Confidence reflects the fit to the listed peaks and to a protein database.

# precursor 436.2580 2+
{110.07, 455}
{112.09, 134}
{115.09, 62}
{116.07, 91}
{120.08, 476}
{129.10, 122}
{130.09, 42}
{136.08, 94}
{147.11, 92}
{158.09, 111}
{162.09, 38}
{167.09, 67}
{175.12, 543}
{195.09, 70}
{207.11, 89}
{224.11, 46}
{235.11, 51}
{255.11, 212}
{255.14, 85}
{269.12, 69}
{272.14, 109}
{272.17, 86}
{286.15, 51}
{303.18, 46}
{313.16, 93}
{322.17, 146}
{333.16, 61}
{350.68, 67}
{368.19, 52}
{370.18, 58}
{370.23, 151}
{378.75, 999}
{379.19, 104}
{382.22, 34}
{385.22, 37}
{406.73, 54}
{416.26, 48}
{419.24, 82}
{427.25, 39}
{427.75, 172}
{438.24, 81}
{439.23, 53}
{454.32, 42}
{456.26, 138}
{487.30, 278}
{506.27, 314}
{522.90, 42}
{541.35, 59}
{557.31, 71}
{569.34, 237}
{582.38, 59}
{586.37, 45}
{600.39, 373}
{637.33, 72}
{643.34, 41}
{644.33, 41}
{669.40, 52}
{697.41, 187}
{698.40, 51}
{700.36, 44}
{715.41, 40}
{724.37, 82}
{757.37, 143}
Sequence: DRLALQR - 80%; else DRIALQR - 20%
The I/L forms fit the peaks equally well.
Ion assignments, assuming the first: immonium R-NH3 (112.09), y_1-NH3+ (158.09), y_1+ (175.12), b_2-NH3+ (255.11), b_2+ (272.14), y_2-NH3+ (286.15), y_2+ (303.18), b_3-NH3+ (368.19), y_6-NH3++ (370.23), y_6++ (378.75), b_3+ (385.22), y_3+ (416.26), p-NH3++ (427.75), b_4-NH3+ (439.23), internal RLAL (454.32), b_4+ (456.26), y_4+ (487.30), a_5+ (541.35), b_5+ (569.34), y_5+ (600.39)

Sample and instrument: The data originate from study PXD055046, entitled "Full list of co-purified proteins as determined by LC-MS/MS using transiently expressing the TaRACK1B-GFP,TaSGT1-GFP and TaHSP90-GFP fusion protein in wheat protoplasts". The sample comes from Triticum aestivum. The sample: material: protoplasts; genotype: transient expression of TaSGT1-GFP; treatment: bait TaSGT1-GFP; time: 16 h after transfection; extract: immunoprecipitation eluate. Digestion enzyme: trypsin. The technique used to fragment the peptides was HCD.